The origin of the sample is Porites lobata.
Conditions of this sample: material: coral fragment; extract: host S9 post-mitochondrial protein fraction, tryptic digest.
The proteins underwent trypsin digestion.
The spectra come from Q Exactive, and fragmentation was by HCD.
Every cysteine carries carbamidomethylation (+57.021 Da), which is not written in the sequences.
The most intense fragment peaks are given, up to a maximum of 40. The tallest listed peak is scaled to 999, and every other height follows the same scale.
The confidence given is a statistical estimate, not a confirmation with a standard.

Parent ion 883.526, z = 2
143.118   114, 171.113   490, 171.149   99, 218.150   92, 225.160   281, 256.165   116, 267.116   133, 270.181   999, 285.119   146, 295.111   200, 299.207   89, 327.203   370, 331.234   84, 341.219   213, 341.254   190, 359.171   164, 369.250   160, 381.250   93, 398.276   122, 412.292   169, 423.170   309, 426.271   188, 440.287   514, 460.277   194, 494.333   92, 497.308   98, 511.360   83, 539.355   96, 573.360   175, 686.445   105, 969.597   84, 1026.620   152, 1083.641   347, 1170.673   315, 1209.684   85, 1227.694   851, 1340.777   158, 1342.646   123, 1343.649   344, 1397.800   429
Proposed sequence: VAVVGLGSGGSPVIIELAK (very high)
Modified residues: none | Elemental formula: C80H140N20O24 | Monoisotopic mass: 1765.0349 Da | Backbone bonds with an ion: 14 of 18 | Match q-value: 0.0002 | Precursor neutral mass: 1765.037 Da | Order taken from the database: V1-A2, S11-V13, A18-K19
Peak identities:
* 218.150 = y2
* 331.234 = y3
* 460.277 = y4
* 573.360 = y5
* 686.445 = y6
* 969.597 = y9
* 1026.620 = y10
* 1083.641 = y11
* 1170.673 = y12
* 1227.694 = y13
* 1340.777 = y14
* 1397.800 = y15
* 171.113 = b2
* 270.181 = b3
* 369.250 = b4
* 426.271 = b5
* 539.355 = b6
* 1209.684 = y13-18
* 143.118 = a2
* 341.254 = a4
* 398.276 = a5
* 511.360 = a6
* 256.165 = int VVG
* 327.203 = int AVVG